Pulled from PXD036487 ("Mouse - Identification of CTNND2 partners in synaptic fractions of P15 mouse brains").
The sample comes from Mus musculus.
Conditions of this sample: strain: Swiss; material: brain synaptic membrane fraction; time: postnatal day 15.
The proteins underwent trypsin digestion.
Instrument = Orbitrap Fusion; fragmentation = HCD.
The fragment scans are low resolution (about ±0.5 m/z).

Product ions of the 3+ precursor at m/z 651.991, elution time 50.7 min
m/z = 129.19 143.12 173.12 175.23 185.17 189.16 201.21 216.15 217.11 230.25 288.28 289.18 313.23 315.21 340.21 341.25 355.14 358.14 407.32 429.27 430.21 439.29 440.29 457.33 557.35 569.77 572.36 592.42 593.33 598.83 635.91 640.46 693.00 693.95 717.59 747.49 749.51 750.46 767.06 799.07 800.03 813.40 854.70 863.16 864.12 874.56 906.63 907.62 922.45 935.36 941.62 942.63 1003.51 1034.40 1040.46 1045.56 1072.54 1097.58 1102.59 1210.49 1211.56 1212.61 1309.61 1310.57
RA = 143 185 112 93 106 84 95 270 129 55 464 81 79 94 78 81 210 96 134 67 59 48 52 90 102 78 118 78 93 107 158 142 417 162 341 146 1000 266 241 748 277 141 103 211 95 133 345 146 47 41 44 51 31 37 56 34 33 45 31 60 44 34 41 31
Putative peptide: AASQVLNSM[Oxidation]WQYRDLR - almost certain, 98%
Mods: oxidation on M9 | Formula: C84H132N26O26S | Bond coverage: 9 of 15 | From protein: Catenin delta-2 (Ctnnd2, O35927)
Peak labels: 749.51 y11 2+, 799.07 y12 2+, 288.28 y2, 693.00 y10 2+, 906.63 y14 2+, 863.16 y13 2+, 143.12 b2, 635.91 y9 2+, 358.14 b4, 175.23 y1, 457.33 b5, 341.25 b4-NH3, 592.42 y8 2+, 340.21 b4-H2O, 429.27 a5, 230.25 b3, 440.29 b5-NH3, 439.29 b5-H2O